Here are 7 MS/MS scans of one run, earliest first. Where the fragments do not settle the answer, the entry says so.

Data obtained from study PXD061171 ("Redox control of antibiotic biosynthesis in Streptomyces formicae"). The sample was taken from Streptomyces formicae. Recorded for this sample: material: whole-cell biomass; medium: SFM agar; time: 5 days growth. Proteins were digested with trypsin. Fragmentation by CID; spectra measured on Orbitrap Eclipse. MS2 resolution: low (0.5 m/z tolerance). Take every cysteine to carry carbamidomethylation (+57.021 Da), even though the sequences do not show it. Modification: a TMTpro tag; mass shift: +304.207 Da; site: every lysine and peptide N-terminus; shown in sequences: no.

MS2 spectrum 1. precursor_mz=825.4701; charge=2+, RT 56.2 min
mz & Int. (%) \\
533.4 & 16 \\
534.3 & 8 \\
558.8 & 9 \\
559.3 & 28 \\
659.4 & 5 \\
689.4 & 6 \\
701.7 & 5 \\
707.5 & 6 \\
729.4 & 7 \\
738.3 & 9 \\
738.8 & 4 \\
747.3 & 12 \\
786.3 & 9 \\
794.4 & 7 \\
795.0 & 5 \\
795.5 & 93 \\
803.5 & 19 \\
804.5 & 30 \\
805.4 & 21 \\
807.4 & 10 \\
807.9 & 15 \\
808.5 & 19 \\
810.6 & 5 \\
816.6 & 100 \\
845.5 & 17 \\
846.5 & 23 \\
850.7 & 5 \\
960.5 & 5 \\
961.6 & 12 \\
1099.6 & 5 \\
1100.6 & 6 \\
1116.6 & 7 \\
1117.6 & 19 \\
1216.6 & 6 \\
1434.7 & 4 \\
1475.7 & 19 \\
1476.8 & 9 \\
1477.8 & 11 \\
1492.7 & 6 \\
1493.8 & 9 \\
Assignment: LDRDVLAQTSAR as its M+1 isotope
Reliability: 0.65
Identified fragments:
  845.5 y8
  960.5 y9 +D
  1116.6 y10 +R
  559.3 y10(2+)
  533.4 b2 +LD
  689.4 b3 +R
  804.5 b4 +D
  729.4 y7-NH3
  1099.6 y10-NH3
  786.3 b4-H2O

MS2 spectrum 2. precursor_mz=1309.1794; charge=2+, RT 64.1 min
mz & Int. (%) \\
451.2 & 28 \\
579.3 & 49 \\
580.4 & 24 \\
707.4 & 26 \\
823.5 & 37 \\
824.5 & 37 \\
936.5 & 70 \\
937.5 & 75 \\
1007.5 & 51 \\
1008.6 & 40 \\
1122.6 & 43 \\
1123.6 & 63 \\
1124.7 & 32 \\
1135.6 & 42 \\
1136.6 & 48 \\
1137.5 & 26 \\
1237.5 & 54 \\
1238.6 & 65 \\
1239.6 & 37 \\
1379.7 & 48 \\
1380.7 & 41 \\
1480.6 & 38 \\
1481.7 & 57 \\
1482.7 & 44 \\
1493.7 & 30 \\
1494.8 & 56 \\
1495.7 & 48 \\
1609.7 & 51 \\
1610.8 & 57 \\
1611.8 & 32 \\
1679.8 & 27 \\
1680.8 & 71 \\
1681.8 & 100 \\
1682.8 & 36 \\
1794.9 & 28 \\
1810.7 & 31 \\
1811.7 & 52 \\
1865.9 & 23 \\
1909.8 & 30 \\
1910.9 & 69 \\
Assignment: VYANAIADDQ[Deamidated]DEAEVQGAK as its M+1 isotope
Reliability: 0.70
Other contenders: VYANAIADDQDEAEVQGAK as its M+2 isotope [0.15]
The extra dalton could be deamidation or an isotope peak.
Identified fragments (top candidate):
  451.2 y1 +K
  579.3 y3 +GA
  707.4 y4 +Q
  1135.6 y8
  1379.7 y10 +Q[Deamidated]D
  1494.8 y11 +D
  1609.7 y12 +D
  1680.8 y13 +A
  823.5 b5
  936.5 b6 +I
  1007.5 b7 +A
  1122.6 b8 +D
  1237.5 b9 +D
  1481.7 b11 +Q[Deamidated]D
  1610.8 b12 +E
  1681.8 b13 +A
  1810.7 b14 +E
  1909.8 b15 +V
  580.4 y3 M+1
  1008.6 b7 M+1
  1380.7 y10 M+1
  1482.7 b11 M+1
  1495.7 y11 M+1
  1611.8 b12 M+1
  1682.8 b13 M+1

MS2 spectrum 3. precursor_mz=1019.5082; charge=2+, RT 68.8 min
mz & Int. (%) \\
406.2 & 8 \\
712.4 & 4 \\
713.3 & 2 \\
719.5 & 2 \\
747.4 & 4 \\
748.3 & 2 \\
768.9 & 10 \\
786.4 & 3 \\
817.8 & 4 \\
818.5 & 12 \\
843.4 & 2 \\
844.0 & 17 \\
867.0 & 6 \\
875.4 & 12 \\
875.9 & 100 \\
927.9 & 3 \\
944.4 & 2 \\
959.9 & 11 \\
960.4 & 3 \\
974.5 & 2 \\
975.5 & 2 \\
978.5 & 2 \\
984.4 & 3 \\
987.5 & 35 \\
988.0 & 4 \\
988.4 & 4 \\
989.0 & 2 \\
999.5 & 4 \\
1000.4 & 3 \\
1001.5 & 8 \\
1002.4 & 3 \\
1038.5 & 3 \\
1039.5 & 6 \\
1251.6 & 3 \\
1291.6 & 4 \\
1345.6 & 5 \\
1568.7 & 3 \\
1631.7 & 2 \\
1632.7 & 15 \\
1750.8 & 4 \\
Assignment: TPPM[Oxidation]PGHPDWVVDPAT as its M+1 isotope
Reliability: 0.99
Identified fragments:
  999.5 y9
  1631.7 y15
  406.2 b1 +T
  747.4 b4 +PPM[Oxidation]
  1038.5 b7 +PGH
  768.9 b11(2+)
  875.4 b13(2+) +VD
  959.9 b15(2+) +PA
  748.3 b4 M+1
  1000.4 y9 M+1

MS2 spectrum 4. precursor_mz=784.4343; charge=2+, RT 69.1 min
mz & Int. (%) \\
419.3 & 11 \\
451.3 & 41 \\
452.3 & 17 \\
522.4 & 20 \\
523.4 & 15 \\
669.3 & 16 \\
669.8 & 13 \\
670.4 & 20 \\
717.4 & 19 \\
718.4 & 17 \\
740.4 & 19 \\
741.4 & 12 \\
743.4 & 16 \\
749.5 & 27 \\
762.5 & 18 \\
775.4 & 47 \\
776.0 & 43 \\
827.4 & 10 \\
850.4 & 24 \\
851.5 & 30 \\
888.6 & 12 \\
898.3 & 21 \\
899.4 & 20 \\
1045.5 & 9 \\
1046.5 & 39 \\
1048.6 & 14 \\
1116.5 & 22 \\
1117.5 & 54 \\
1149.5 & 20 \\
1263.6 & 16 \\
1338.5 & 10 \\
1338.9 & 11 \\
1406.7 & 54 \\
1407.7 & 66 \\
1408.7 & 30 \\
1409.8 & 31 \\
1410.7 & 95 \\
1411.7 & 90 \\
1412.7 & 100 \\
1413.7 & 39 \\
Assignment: NTCFAFAK as its M+1 isotope
Reliability: 0.85
Identified fragments:
  451.3 y1 +K
  522.4 y2 +A
  669.3 y3 +F
  740.4 y4 +A
  419.3 b1 +N
  827.4 b4 +TCF
  898.3 b5 +A
  1045.5 b6 +F
  1116.5 b7 +A
  452.3 y1 M+1

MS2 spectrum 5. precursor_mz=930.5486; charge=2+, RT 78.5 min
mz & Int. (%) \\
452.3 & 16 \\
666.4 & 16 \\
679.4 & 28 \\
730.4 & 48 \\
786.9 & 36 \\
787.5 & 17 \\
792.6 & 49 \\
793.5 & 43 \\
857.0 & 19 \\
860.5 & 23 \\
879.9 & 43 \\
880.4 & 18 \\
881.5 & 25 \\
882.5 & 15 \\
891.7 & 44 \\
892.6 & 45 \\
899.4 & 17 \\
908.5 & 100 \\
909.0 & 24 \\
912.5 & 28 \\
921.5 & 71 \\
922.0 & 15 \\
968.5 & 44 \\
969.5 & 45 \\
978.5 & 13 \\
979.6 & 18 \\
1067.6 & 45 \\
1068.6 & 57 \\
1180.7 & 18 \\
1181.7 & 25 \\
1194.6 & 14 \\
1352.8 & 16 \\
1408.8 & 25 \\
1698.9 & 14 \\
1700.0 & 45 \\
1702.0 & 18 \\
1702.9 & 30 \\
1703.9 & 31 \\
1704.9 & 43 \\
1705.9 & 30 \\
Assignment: FNLIVSGGTGTGK as its M+1 isotope
Reliability: 0.99
Identified fragments:
  666.4 y4
  881.5 y7 +GGT
  968.5 y8 +S
  1067.6 y9 +V
  1180.7 y10 +I
  452.3 b1 +F
  679.4 b3 +NL
  792.6 b4 +I
  891.7 b5 +V
  978.5 b6 +S
  1408.8 b12
  921.5 parent-H2O(2+)
  922.0 parent-NH3(2+)
  882.5 y7 M+1

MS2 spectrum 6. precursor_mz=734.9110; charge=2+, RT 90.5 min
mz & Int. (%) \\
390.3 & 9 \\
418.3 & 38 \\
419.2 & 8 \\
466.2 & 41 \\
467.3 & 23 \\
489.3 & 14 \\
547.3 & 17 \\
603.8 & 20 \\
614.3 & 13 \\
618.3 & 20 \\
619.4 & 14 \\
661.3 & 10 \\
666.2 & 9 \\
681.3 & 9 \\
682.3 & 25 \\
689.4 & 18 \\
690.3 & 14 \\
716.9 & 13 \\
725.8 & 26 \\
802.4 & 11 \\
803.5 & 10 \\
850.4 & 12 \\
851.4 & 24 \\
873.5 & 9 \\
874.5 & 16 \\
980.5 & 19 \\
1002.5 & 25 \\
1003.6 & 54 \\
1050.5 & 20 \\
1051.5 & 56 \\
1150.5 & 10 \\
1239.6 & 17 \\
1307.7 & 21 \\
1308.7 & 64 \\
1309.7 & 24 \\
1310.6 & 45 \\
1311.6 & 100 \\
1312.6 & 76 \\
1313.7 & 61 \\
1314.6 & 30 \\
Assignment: LAEALAEFGSR as its M+1 isotope
Reliability: 0.99
Identified fragments:
  466.2 y4
  666.2 y6 +AE
  850.4 y8 +AL
  1050.5 y10 +AE
  418.3 b1 +L
  489.3 b2 +A
  618.3 b3 +E
  689.4 b4 +A
  802.4 b5 +L
  873.5 b6 +A
  1002.5 b7 +E
  390.3 a1
  661.3 a4
  419.2 b1 M+1

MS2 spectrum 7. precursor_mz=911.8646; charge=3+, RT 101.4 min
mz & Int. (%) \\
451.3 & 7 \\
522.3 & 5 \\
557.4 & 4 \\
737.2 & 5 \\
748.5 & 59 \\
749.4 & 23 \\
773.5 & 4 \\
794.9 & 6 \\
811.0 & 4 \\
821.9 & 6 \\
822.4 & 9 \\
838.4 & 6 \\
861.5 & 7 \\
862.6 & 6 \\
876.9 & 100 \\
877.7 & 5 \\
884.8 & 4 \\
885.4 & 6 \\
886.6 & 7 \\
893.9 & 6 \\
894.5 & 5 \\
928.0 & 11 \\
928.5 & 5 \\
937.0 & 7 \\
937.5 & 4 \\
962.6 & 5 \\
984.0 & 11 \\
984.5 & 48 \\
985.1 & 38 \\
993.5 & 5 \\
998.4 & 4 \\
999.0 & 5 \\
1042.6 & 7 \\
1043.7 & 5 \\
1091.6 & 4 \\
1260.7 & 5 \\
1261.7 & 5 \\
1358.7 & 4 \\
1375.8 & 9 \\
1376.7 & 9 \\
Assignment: LNVAALGVAFDPAVQ[Deamidated]TLPEAK
Reliability: 0.95
Identified fragments:
  451.3 y1 +K
  522.3 y2 +A
  748.5 y4 +PE
  861.5 y5 +L
  962.6 y6 +T
  1091.6 y7 +Q[Deamidated]
  1358.7 y10 +PAV
  811.0 y12(2+) +FD
  773.5 b5
  886.6 b6 +L
  1042.6 b8 +GV
  1260.7 b10 +AF
  1375.8 b11 +D
  822.4 b14(2+) +PAV
  937.0 b16(2+) +Q[Deamidated]T
  993.5 b17(2+) +L
  928.0 b16-H2O(2+)
  984.5 b17-H2O(2+)
  749.4 y4 M+1
  1043.7 b8 M+1
  1376.7 b11 M+1